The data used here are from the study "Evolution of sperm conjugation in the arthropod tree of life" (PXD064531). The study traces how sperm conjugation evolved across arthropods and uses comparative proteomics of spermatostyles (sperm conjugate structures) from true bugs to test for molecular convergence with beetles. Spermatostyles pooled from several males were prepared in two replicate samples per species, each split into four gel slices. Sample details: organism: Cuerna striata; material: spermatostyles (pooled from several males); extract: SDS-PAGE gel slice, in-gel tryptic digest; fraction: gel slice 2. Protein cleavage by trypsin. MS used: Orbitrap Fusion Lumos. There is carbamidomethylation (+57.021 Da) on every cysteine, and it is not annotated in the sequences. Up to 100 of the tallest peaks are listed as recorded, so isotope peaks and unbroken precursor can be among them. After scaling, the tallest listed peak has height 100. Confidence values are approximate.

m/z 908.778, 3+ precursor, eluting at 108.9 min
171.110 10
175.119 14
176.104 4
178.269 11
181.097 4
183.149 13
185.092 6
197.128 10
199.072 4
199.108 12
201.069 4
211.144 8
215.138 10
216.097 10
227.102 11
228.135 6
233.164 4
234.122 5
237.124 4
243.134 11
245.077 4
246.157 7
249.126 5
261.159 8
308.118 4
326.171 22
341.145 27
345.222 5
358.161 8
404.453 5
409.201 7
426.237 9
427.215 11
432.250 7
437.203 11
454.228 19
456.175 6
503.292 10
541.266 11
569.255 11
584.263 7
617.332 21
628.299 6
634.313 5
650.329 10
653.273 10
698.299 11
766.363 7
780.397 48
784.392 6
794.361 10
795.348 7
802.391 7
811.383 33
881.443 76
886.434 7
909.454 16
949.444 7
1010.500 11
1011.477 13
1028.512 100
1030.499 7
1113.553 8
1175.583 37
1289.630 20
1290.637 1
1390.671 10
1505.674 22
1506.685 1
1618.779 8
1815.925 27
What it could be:
1) LEDPENLPTPLDTNFFTYNASVAR, 0.99
PTMs: none | Monoisotopic mass: 2723.3079 Da | Measured neutral mass: 2723.312 Da
Interpreted peaks: 1028.512 y9, 881.443 y8, 780.397 y7, 1175.583 y10, 811.383 b7, 341.145 int(PEN), 1505.674 y13, 326.171 int(PLD), 617.332 y6, 1289.630 y11, 454.228 int(PENL), 175.119 y1, 183.149 int(LP-CO), 1011.477 y9-NH3, 199.108 int(PT), 698.299 b6, 437.203 b4-H2O, 227.102 int(PE), 1010.500 y9-H2O, 427.215 int(TPLD), 243.134 b2, 794.361 b7-NH3, 503.292 y5, 215.138 a2, 1390.671 y12, 216.097 int(TN), 426.237 int(NLPT), 358.161 b3, 211.144 int(LP), 1618.779 y14, 246.157 y2, 432.250 y4, 584.263 b5, 228.135 int(NL), 345.222 y3, 245.077 int(ED), 181.097 int(PT-H2O), 1290.637 y11 isotope, 1506.685 y13 isotope